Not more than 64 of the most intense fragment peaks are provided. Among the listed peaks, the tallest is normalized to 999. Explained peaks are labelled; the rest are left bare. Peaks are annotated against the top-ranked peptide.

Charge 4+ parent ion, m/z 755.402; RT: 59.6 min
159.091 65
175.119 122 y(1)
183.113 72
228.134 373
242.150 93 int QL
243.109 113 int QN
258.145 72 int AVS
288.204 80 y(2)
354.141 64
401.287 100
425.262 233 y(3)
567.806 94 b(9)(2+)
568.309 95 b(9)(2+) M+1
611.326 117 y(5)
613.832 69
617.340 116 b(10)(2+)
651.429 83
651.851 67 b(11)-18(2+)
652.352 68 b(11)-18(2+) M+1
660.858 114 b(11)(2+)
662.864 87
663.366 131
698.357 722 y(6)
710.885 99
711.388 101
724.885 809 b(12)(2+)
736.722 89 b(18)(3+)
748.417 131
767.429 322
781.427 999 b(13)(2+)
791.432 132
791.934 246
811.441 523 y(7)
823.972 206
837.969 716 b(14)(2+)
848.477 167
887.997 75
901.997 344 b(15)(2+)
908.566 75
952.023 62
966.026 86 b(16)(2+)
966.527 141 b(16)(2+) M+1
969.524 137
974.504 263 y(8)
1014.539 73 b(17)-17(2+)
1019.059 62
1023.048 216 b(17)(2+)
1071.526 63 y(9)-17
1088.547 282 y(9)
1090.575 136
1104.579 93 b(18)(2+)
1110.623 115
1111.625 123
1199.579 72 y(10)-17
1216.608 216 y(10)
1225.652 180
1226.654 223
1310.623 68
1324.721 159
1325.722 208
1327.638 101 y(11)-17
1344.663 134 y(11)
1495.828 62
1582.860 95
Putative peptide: [Gln->pyro-Glu]-QYRRYLSIAVSQLIQQNYISADHLR 99%
Molecular formula: C135H212N40O39; Monoisotopic mass: 3017.5835 Da; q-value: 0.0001; Taxon: Drosophila melanogaster; Neutral mass: 3017.579 Da
Probable second peptide in the scan: LNVNQLSGIVDSDSGLHIILR, 3+, precursor 755.08. Ions: b(2) 228.13, y(3) 401.29, y(5) 651.43, y(8) 908.57, y(10) 1110.62, y(11) 1225.65, y(12) 1324.72

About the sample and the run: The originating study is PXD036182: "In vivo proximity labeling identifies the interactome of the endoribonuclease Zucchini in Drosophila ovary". Material from Drosophila melanogaster was analysed. Experimental condition: material: ovary; genotype: transgenic Zucchini-TurboID; treatment: bait: Zucchini-TurboID; extract: streptavidin-enriched biotinylated peptides. Digestion enzyme: trypsin. Acquisition details: instrument Orbitrap Eclipse, fragmentation HCD.